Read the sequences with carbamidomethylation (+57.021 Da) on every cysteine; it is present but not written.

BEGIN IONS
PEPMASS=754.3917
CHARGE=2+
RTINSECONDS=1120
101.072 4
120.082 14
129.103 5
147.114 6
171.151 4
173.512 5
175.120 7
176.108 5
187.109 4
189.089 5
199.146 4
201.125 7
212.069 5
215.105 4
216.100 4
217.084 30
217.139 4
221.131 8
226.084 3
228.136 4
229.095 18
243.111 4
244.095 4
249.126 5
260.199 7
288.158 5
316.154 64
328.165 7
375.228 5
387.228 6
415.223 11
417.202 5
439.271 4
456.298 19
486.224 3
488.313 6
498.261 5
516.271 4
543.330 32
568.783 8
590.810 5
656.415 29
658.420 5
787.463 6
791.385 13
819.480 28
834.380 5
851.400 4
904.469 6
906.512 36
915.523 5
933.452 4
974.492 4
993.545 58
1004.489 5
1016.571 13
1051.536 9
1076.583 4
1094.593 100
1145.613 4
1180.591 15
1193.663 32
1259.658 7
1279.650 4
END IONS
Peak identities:
mz,ion
147.114,y1 +K
260.199,y2 +L
375.228,y3 +D
488.313,y4 +L
658.420,y6 +AV
787.463,y7 +E
915.523,y8 +Q
1016.571,y9 +T
1145.613,y10 +E
1259.658,y11 +N
249.126,b2 +FT
129.103,y1-H2O
221.131,a2
101.072,immonium Q
120.082,immonium F
Call: FTNETQEAVLDLK [probable]
Mods: none
Elemental formula: C66H106N16O24
Precursor mass error: +8.1 ppm
Share of listed intensity explained: 13%
Cleavages seen: 10 of 12
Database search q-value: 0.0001
Protein: Coatomer subunit gamma (SEC21, P32074)
Protein positions: 174-186
Organism: Saccharomyces cerevisiae
Observed mass: 1506.769 Da
Stretches of unproven order: F1-T2, A8-V9

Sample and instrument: The sample was prepared from Saccharomyces cerevisiae. Proteolytic enzyme: trypsin. Fragmentation = HCD.